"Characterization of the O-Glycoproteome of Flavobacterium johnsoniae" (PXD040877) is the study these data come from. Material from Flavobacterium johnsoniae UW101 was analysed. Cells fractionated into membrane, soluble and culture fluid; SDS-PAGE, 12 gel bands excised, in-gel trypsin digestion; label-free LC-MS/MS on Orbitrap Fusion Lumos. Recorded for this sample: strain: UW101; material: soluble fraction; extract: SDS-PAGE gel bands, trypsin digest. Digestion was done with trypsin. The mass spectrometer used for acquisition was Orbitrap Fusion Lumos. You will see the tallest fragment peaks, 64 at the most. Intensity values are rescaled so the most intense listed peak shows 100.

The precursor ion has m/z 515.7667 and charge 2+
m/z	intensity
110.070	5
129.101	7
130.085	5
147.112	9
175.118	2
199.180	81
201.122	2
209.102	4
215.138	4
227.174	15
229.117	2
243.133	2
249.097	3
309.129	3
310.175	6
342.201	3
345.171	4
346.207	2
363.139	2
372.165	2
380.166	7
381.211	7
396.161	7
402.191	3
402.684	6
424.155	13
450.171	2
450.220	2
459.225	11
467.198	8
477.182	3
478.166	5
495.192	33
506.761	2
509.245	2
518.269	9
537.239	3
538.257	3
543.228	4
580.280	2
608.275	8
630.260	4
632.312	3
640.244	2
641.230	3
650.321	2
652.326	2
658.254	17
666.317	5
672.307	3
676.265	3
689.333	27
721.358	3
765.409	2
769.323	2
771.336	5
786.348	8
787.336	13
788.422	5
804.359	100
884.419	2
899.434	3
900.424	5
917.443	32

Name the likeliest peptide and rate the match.
1. LLDGNHAYK [99%]

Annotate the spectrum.
| m/z | ion |
|---|---|
| 110.070 | Imm-H |
| 129.101 | y1-H2O |
| 130.085 | y1-NH3 |
| 147.112 | y1 |
| 199.180 | a2 |
| 201.122 | internal-LD-CO |
| 209.102 | internal-HA |
| 227.174 | b2 |
| 229.117 | internal-LD |
| 309.129 | internal-GNH |
| 310.175 | y2 |
| 342.201 | b3 |
| 345.171 | y6(2+) |
| 372.165 | internal-HAY |
| 380.166 | internal-GNHA |
| 381.211 | y3 |
| 402.684 | y7(2+) |
| 424.155 | internal-DGNH |
| 450.220 | y8-H2O(2+) |
| 459.225 | y8(2+) |
| 506.761 | prec-H2O(2+) |
| 518.269 | y4 |
| 632.312 | y5 |
| 650.321 | b6 |
| 672.307 | y6-NH3 |
| 689.333 | y6 |
| 721.358 | b7 |
| 786.348 | y7-H2O |
| 787.336 | y7-NH3 |
| 804.359 | y7 |
| 884.419 | b8 |
| 899.434 | y8-H2O |
| 900.424 | y8-NH3 |
| 917.443 | y8 |

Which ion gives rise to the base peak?
The peak at m/z 804.359 is y7: the last 7 residues (DGNHAYK), charge 1+.

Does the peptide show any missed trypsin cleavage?
No missed sites.